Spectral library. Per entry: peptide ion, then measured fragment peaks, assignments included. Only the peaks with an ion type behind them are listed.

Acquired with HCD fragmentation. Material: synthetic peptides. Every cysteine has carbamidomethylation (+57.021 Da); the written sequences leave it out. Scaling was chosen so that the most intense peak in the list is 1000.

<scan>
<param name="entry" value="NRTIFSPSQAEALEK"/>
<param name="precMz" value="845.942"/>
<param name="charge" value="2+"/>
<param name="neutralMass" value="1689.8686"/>
<mzs>129.102 130.086 147.113 185.127 201.086 215.138 243.133 254.125 258.144 271.151 272.123 276.155 295.140 313.150 372.198 389.239 452.242 460.276 485.286 507.260 513.231 516.268 542.783 543.276 551.785 584.270 589.322 607.300 616.306 632.350 643.324 651.824 660.358 691.387 701.372 719.383 836.935 837.431 885.458 903.472 972.496 1003.535 1031.525 1074.570 1102.559 1203.609 1206.609 1231.604 1274.652 1302.643 1387.728 1415.726 1516.776 1544.773</mzs>
<intensities>504 306 546 77 176 85 116 238 772 207 138 633 98 133 75 509 84 616 225 312 143 196 96 99 683 109 173 96 399 696 73 232 177 108 162 1000 297 596 75 257 232 109 403 178 276 266 141 711 297 690 402 447 168 352</intensities>
<label>"y1-H2O" "y1-NH3" "y1" "AL internal" "AE internal" "TI internal" "LE internal" "b2-NH3" "y2-H2O" "b2" "SPS internal" "y2" "PSQ-H2O internal" "PSQ internal" "b3" "y3" "b8 2+" "y4" "b4" "b9-H2O 2+" "PSQAE internal" "b9 2+" "b10-H2O 2+" "b10-NH3 2+" "b10 2+" "PSQAEA internal" "y5" "b11-H2O 2+" "b11 2+" "b5" "y6-NH3" "b12 2+" "y6" "a6" "b6-H2O" "b6" "precursor-H2O 2+" "precursor-NH3 2+" "b8-H2O" "b8" "y9" "a9" "b9" "a10" "b10" "a11" "y11" "b11" "a12" "b12" "a13" "b13" "a14" "b14"</label>
</scan>
Reliability: 99%

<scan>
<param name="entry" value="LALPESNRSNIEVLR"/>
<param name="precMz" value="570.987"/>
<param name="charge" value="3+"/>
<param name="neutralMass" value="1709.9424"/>
<mzs>157.133 158.092 175.119 185.128 199.107 227.102 271.175 288.202 315.202 387.272 471.918 516.314 594.327 649.842 650.342 658.848 698.375 698.863 707.375 763.916 799.437 830.468 1170.614</mzs>
<intensities>209 43 231 337 83 67 37 31 24 77 112 51 321 41 48 318 39 135 1000 131 120 65 40</intensities>
<label>"a2" "y1-NH3" "y1" "b2" "PE-CO internal" "PE internal" "y2-NH3" "y2" "y5 2+" "y3" "y12 3+" "y4" "y10 2+" "y11-H2O 2+" "y11-H2O 2+ M+1" "y11 2+" "y12-H2O 2+" "y12-NH3 2+" "y12 2+" "y13 2+" "y14 2+" "y7" "y10-NH3"</label>
</scan>
Reliability: 99%

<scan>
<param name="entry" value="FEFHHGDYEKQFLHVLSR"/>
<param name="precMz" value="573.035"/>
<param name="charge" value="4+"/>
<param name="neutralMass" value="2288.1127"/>
<mzs>110.071 120.081 136.076 158.092 173.128 175.119 201.123 245.125 249.123 257.139 262.150 277.118 285.132 306.185 375.235 474.304 491.780 611.365 710.396 724.443 796.412 864.939 871.522 999.575</mzs>
<intensities>425 1000 331 39 114 275 116 43 210 40 55 72 104 69 156 205 47 252 43 109 50 64 155 93</intensities>
<label>"imm H" "imm F" "imm Y" "y1-NH3" "LS-CO internal" "y1" "LS internal" "y2-NH3" "a2" "FH-CO internal" "y2" "b2" "FH internal" "y5 2+" "y3" "y4" "y8-NH3 2+" "y5" "y11 2+" "y6" "y13 2+" "y14 2+" "y7" "y8"</label>
</scan>
Reliability: 99%

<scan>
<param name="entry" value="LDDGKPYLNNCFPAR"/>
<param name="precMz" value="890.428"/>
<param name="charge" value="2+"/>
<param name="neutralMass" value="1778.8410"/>
<mzs>120.080 136.075 141.101 169.096 175.119 186.123 201.122 229.092 229.116 231.061 233.128 261.122 283.175 288.081 301.149 326.182 342.176 343.209 344.143 374.206 389.122 473.251 488.252 490.276 529.260 602.292 626.302 650.308 747.327 764.348 861.364 878.389 991.478 1154.552 1234.568 1251.593</mzs>
<intensities>22 33 19 41 119 312 76 25 77 41 140 114 23 56 48 141 20 154 47 46 46 32 37 71 23 36 42 56 41 52 32 152 178 115 78 1000</intensities>
<label>"imm F" "imm Y" "PA-CO internal" "PA internal" "y1" "GK internal" "a2" "NN internal" "b2" "DD internal" "PY-CO internal" "PY internal" "GKP internal" "DDG internal" "DGK internal" "y3-NH3" "LNN internal" "y3" "b3" "PYL internal" "NNC internal" "y4-NH3" "PYLN internal" "y4" "b5" "PYLNN internal" "y10 2+" "y5" "y6-NH3" "y6" "y7-NH3" "y7" "y8" "y9" "y10-NH3" "y10"</label>
</scan>
Reliability: 99%